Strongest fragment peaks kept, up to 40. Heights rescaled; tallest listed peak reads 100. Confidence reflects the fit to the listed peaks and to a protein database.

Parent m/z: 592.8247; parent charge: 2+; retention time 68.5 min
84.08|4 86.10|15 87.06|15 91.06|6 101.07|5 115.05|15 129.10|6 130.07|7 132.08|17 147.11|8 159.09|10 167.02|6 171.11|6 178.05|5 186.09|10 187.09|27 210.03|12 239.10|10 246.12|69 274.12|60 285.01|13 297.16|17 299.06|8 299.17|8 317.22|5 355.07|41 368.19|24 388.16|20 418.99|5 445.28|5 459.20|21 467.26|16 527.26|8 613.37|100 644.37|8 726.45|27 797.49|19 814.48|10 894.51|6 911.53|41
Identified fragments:
y1 +K	147.11
y3 +AV	317.22
y4 +Q	445.28
y6 +PA	613.37
y7 +L	726.45
y8 +A	797.49
y9 +N	911.53
b2 +SW	274.12
b3 +N	388.16
b4 +A	459.20
y1-H2O	129.10
y9-NH3	894.51
a2	246.12
internal AV	171.11
internal NA	186.09
internal PAQ	297.16
internal NAL	299.17
internal PAQA	368.19
internal PAQAV	467.26
K-NH3 immonium	84.08
L/I immonium	86.10
N immonium	87.06
Q immonium	101.07
W immonium	159.09
Assignment: SWNALPAQAVK [0.99]
Mods: none | Matched intensity: 72% | Backbone bonds with an ion: 7 of 10 | Order not shown by the fragments: S1-W2, P6-A7, A9-V10

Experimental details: Protease for the digest: trypsin. The measurements were made on Q Exactive.